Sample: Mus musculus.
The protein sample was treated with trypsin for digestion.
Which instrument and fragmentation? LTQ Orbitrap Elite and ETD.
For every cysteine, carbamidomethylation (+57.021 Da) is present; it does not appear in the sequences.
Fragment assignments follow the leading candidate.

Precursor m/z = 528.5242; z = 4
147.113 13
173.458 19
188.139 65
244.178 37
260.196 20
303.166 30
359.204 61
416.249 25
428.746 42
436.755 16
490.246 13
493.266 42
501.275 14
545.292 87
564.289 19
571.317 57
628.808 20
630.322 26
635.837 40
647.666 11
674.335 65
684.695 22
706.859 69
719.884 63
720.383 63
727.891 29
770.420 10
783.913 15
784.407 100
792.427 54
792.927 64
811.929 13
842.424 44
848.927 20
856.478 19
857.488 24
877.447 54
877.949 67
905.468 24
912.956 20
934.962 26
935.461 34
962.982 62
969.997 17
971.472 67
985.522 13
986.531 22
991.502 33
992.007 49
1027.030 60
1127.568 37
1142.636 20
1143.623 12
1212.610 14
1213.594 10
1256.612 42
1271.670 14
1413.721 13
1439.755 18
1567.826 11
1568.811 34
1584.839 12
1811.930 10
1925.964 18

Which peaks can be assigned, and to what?
147.113: y1 +K, 260.196: y2 +L, 244.178: z2 +LK, 359.204: z3 +D, 490.246: z4 +M, 856.478: z7 +RLP, 428.746: z7++, 985.522: z8 +E, 493.266: z8++, 571.317: z9++ +R, 635.837: z10++ +E, 719.884: z12++ +AP, 784.407: z13++ +E, 848.927: z14++ +E, 905.468: z15++ +L, 962.982: z16++ +D, 188.139: c2 +LG, 303.166: c3 +D, 416.249: c4 +L, 545.292: c5 +E, 674.335: c6 +E, 842.424: c8 +AP, 971.472: c9 +E, 1127.568: c10 +R, 564.289: c10++, 1256.612: c11 +E, 628.808: c11++, 706.859: c12++ +R, 811.929: c14++ +LP, 877.447: c15++ +M, 934.962: c16++ +D, 991.502: c17++ +L, 857.488: z7+H, 986.531: z8+H, 1142.636: z9+H, 1271.670: z10+H, 1568.811: z13+H, 1925.964: z16+H, 720.383: z12++ 13C, 877.949: c15++ 13C, 935.461: c16++ 13C, 992.007: c17++ 13C

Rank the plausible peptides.
* LGDLEEAPERERLPMDLK	99%

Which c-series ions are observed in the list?
c2, c3, c4, c5, c6, c8, c9, c10, c11, c12, c14, c15, c16 and c17.

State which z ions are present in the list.
z2, z3, z4, z7, z8, z9, z10, z12, z13, z14, z15 and z16.

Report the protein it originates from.
Sodium-dependent phosphate transporter 1 (Slc20a1, Q61609), residues 325 to 342.